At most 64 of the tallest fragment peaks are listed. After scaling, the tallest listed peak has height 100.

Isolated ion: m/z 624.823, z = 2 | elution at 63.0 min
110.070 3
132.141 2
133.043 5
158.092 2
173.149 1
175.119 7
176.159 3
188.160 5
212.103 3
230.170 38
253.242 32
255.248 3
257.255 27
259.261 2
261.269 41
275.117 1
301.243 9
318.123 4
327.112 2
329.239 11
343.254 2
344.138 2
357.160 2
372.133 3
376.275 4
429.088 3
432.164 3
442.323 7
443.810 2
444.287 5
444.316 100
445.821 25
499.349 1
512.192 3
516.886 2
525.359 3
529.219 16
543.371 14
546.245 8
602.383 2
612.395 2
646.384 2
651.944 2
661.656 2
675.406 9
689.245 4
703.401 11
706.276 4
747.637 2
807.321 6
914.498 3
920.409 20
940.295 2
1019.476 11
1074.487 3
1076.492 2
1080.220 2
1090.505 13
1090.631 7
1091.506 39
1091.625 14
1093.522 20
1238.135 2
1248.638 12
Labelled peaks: {"y(1)": 175.119, "y(4)": 546.245, "y(5)": 706.276, "y(6)": 807.321, "y(7)": 920.409, "b(1)": 329.239, "b(2)": 442.323, "b(3)": 543.371, "b(4)": 703.401, "b(6)": 914.498, "y(1)-NH3": 158.092, "y(2)-NH3": 318.123, "y(3)-NH3": 432.164, "y(4)-NH3": 529.219, "y(5)-NH3": 689.245, "b(3)-H2O": 525.359, "a(1)": 301.243, "a(4)": 675.406, "p": 1248.638, "int. C(cam)PN": 372.133, "Imm-C(cam)": 133.043, "intact tag": 230.170}
Matches:
1. (tmt)-VLTC(cam)PNC(cam)R [99%]
Explained intensity: 33%
Bonds covered: 6 of 7
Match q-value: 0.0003
Precursor neutral mass: 1247.631 Da
Order not fixed by the main ion series: P5-N6

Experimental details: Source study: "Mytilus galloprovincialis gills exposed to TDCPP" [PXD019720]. The specimen is from Mytilus galloprovincialis. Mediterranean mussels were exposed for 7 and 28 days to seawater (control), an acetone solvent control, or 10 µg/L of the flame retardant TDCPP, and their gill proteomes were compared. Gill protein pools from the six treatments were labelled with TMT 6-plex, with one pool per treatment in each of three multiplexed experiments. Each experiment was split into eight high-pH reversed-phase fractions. Sample details: run type: fraction series; material: gills; mixed conditions: control, solvent control (acetone) and TDCPP 10 µg/L at 7 and 28 days; extract: high pH reversed-phase peptide fraction; fraction: fraction 6. Peptides were produced with trypsin as the protease. Instrument used: LTQ Orbitrap Elite.